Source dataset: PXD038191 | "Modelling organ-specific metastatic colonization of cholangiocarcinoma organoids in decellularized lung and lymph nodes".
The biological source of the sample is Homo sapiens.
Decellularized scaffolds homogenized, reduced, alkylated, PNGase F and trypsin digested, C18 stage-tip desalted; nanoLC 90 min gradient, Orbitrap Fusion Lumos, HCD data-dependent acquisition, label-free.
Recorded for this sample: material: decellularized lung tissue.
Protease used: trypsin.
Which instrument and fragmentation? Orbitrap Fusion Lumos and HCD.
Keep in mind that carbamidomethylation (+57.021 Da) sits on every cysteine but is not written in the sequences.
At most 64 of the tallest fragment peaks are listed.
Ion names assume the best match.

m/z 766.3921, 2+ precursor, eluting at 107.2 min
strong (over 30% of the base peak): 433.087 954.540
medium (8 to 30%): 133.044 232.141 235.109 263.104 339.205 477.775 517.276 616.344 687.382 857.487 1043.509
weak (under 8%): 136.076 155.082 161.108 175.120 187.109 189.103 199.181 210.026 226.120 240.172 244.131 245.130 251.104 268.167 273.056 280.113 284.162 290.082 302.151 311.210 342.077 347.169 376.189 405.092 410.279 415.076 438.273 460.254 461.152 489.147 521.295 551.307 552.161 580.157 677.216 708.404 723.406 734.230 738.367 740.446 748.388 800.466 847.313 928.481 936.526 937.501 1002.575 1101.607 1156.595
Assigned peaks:
  263.104 b2
  235.109 a2
  1043.509 y9
  376.189 b3
  1156.595 y10
  928.481 y8
  136.076 imm Y
  521.295 y5
  748.388 y7-NH3
Sequence: DFLLN[Deamidated]YPFSTSVK
Confidence: fair, 70%
Measured neutral mass: 1530.770 Da